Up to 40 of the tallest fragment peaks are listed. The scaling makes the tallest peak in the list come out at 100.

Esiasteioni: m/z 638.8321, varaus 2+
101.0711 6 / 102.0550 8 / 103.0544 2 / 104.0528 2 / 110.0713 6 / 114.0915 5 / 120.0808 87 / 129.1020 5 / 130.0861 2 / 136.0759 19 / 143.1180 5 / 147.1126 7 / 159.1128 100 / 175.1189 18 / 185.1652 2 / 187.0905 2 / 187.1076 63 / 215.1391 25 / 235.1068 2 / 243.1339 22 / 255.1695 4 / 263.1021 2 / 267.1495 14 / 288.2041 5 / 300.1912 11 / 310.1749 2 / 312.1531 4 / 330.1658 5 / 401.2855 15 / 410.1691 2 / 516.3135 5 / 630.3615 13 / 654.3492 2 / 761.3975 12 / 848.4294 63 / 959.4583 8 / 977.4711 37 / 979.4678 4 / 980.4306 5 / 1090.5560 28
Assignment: SVLESMNDLIR (99%)
PTMs: none | Molecular formula: C53H93N15O19S | Theoretical neutral mass: 1275.6493 Da | Intensity explained: 70% | Bonds covered: 9 of 10 | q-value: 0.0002 | Protein: Glycerol-3-phosphate dehydrogenase [NAD(P)+] (gpsA, O25614) | Position in protein: 300-310 | Taxon: Helicobacter pylori | Measured neutral mass: 1275.650 Da | Order taken from the database: S1-V2
Fragment matches:
- Imm-E, 102.0550
- Imm-M, 104.0528
- a2, 159.1128
- y1, 175.1189
- b2, 187.1076
- internal LE-CO, 215.1391
- internal LE, 243.1339
- y2, 288.2041
- b3, 300.1912
- internal LES-H2O, 312.1531
- internal LES, 330.1658
- y3, 401.2855
- y4, 516.3135
- y5, 630.3615
- y6, 761.3975
- y7, 848.4294
- y8-H2O, 959.4583
- y8, 977.4711
- y9, 1090.5560

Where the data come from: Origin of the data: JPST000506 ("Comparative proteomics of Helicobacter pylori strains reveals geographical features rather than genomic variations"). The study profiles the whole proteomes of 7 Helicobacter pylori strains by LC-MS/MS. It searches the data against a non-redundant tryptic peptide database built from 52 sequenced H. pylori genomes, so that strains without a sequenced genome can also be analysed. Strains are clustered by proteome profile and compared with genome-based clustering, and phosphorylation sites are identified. The sample: organism: Helicobacter pylori. Digestion: trypsin.